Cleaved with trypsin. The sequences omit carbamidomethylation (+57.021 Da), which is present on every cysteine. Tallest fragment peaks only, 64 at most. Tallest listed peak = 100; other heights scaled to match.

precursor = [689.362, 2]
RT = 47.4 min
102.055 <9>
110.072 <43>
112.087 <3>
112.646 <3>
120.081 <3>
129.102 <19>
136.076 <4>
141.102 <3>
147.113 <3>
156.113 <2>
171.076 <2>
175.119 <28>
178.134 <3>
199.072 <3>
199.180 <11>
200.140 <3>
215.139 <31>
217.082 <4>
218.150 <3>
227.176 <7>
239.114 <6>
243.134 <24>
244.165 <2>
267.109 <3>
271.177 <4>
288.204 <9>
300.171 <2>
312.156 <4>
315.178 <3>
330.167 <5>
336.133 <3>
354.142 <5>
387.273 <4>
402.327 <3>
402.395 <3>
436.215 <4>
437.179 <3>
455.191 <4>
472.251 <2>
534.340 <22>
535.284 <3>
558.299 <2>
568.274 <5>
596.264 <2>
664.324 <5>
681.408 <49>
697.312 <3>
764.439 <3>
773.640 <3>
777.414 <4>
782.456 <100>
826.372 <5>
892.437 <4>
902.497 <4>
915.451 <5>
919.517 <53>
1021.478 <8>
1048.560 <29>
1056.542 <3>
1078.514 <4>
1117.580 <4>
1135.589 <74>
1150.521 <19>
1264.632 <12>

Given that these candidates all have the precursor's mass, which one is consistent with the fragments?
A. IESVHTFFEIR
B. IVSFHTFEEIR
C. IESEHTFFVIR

Option C.

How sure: 99%
Peaks accounted for:
- imm. E, 102.055
- imm. H, 110.072
- imm. R-NH3, 112.087
- imm. F, 120.081
- y1, 175.119
- internal ES-H2O, 199.072
- a2, 215.139
- internal ES, 217.082
- internal HT, 239.114
- b2, 243.134
- internal EH, 267.109
- y2-NH3, 271.177
- y2, 288.204
- b3-H2O, 312.156
- b3, 330.167
- internal SEH-H2O, 336.133
- internal SEH, 354.142
- y3, 387.273
- internal SEHT, 455.191
- y4, 534.340
- a5, 568.274
- b5, 596.264
- y5, 681.408
- b6, 697.312
- y6-H2O, 764.439
- y6, 782.456
- b7-H2O, 826.372
- y7-NH3, 902.497
- y7, 919.517
- y8, 1048.560
- y9-H2O, 1117.580
- y9, 1135.589
- y10, 1264.632